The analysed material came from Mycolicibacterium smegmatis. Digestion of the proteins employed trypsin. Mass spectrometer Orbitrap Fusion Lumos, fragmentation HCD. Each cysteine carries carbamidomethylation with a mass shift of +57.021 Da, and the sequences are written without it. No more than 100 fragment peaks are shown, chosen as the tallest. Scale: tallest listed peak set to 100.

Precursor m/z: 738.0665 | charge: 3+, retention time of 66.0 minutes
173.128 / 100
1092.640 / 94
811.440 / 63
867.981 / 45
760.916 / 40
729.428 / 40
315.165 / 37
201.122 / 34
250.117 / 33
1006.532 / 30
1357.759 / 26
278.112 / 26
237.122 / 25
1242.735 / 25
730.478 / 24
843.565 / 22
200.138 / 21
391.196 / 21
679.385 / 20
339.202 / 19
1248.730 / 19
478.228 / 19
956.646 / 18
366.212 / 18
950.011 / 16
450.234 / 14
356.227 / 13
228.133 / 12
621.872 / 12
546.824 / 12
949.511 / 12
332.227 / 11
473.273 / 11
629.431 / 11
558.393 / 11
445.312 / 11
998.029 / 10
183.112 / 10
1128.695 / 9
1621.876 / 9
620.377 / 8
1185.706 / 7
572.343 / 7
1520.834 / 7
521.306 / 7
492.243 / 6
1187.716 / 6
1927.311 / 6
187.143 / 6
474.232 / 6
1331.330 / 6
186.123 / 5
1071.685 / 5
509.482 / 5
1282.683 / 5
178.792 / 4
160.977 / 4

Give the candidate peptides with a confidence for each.
TVNYITYDGGGDLLTALLGKK [99%]

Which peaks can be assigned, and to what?
173.128 = a2, 183.112 = b2-18, 186.123 = int(GK), 201.122 = b2, 250.117 = int(NY-28), 278.112 = int(NY), 315.165 = b3, 332.227 = y3, 391.196 = int(NYI), 445.312 = y4, 450.234 = a4, 478.228 = b4, 492.243 = int(NYIT), 558.393 = y5, 621.872 = y13^2, 629.431 = y6, 679.385 = y14^2, 730.478 = y7, 760.916 = y15^2, 811.440 = y16^2, 843.565 = y8, 867.981 = y17^2, 949.511 = y18^2, 950.011 = y18^2 iso1, 956.646 = y9, 998.029 = y19-17^2, 1006.532 = y19^2, 1128.695 = y11, 1185.706 = y12, 1242.735 = y13, 1357.759 = y14, 1520.834 = y15, 1621.876 = y16

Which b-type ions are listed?
b2, b3 and b4.

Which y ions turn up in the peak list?
y3, y4, y5, y6, y7, y8, y9, y11, y12, y13, y14, y15, y16, y17, y18 and y19.

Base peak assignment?
m/z 173.128, ion a2, the first 2 residues (TV), charge 1+, minus CO.

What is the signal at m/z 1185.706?
m/z 1185.706 is identified as y12, representing the last 12 residues (GGDLLTALLGKK), charge 1+.